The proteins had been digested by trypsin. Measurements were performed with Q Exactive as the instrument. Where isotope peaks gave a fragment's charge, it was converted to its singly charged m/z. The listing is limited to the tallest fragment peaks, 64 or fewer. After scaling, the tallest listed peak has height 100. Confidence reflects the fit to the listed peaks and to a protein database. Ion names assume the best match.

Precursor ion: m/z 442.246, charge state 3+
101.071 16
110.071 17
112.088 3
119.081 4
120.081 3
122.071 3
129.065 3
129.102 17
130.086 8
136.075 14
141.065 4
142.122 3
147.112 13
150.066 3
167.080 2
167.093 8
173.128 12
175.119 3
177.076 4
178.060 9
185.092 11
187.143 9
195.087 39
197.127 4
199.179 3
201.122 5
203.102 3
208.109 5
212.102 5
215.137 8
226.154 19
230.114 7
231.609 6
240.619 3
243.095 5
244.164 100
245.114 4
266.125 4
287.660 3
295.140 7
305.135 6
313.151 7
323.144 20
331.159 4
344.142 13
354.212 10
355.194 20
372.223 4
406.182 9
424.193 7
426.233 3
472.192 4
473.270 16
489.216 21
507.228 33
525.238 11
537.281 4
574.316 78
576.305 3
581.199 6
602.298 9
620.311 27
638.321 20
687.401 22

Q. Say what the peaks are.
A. 101.071 Imm-Q, 110.071 Imm-H, 129.102 y1-H2O, 130.086 y1-NH3, 147.112 y1, 167.093 a2, 177.076 b2-H2O, 185.092 internal TT-H2O, 187.143 internal TL-CO, 195.087 b2, 197.127 internal TL-H2O, 203.102 internal TT, 212.102 internal QT-H2O, 215.137 internal TL, 226.154 y2-H2O, 230.114 internal QT, 244.164 y2, 266.125 internal HQ, 287.660 y5 2+, 305.135 b3-H2O, 313.151 internal QTT-H2O, 323.144 b3, 331.159 internal QTT, 354.212 y3-H2O, 355.194 y3-NH3, 372.223 y3, 406.182 b4-H2O, 424.193 b4, 473.270 y4, 507.228 b5-H2O, 525.238 b5, 574.316 y5, 620.311 b6-H2O, 638.321 b6, 687.401 y6

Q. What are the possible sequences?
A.
1) GHQTTLITTQPK 99%

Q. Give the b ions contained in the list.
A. b2, b3, b4, b5 and b6.

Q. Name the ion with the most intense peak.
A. mz=244.164; ion=y2; description=the last 2 residues (PK), charge 1+

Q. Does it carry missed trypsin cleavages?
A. None.